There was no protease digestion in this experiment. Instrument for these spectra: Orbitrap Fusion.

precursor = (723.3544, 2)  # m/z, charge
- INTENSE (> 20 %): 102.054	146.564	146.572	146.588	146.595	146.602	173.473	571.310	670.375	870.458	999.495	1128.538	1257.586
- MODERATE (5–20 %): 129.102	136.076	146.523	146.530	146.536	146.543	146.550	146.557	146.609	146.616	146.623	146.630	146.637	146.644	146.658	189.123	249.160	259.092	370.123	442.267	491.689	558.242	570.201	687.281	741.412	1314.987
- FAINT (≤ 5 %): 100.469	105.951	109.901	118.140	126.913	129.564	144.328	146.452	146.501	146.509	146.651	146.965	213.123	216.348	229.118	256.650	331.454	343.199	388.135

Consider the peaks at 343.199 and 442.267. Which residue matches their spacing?
Observed difference: 99.068. Matching residue: valine (V). Residue mass: 99.068.

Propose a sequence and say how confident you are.
DKVVEVAEEEEVA [99%]

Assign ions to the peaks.
102.054 imm E, 189.123 y2, 343.199 b3, 370.123 int EEE-H2O, 388.135 int EEE, 442.267 b4, 558.242 y5-H2O, 571.310 b5, 670.375 b6, 687.281 y6-H2O, 741.412 b7, 870.458 b8, 999.495 b9, 1128.538 b10, 1257.586 b11